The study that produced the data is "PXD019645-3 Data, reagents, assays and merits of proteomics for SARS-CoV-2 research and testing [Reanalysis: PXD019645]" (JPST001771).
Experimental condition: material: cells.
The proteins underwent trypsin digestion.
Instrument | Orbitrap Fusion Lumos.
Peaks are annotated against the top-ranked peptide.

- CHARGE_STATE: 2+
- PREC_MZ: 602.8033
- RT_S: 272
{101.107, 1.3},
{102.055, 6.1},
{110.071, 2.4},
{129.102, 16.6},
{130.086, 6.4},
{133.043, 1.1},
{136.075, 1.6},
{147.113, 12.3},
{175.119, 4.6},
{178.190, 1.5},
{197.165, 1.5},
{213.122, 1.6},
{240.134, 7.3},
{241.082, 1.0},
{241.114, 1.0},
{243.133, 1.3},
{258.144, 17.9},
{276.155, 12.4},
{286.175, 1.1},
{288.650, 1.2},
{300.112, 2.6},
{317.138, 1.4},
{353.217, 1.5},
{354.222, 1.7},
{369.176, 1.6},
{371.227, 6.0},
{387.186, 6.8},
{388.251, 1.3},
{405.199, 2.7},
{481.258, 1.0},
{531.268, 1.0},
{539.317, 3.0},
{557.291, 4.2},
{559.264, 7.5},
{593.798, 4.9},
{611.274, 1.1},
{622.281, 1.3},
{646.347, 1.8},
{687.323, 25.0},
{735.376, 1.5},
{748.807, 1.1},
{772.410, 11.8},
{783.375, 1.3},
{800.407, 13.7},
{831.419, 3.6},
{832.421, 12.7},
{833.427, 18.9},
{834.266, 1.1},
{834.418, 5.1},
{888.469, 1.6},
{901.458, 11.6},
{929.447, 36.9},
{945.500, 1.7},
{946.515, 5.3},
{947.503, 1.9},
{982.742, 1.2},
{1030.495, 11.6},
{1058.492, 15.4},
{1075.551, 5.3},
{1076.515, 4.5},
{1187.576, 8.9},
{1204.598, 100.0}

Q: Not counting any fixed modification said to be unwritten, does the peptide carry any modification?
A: Yes. Modification list: carbamidomethylation on C1.

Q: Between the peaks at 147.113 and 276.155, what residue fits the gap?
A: gap=129.042; residue=glutamate (E); residue mass=129.043

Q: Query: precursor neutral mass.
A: The neutral mass is 1203.592 Da, from (m/z − 1.00728) × 2.

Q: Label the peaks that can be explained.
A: [(147.113, "y1 +K"), (276.155, "y2 +E"), (405.199, "y3 +E"), (888.469, "y7"), (317.138, "b2 +C[Carbamidomethyl]R"), (559.264, "b4 +LE"), (687.323, "b5 +Q"), (800.407, "b6 +L"), (929.447, "b7 +E"), (1058.492, "b8 +E"), (129.102, "y1-H2O"), (130.086, "y1-NH3"), (258.144, "y2-H2O"), (387.186, "y3-H2O"), (300.112, "b2-NH3"), (783.375, "b6-NH3"), (133.043, "a1"), (531.268, "a4"), (772.410, "a6"), (901.458, "a7"), (1030.495, "a8"), (593.798, "precursor-H2O²⁺"), (1204.598, "precursor"), (101.107, "K immonium"), (102.055, "E immonium")]

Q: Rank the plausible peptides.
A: C[Carbamidomethyl]RLEQLEEK, near certain

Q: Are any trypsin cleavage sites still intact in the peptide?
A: The enzyme failed to cut after R2, giving a count of 1.

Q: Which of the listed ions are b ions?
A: b2, b4, b5, b6, b7 and b8.

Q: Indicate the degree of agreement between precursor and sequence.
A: Calculation gives m/z 602.8032, hence an error of +0.2 ppm.

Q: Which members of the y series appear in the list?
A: y1, y2, y3 and y7.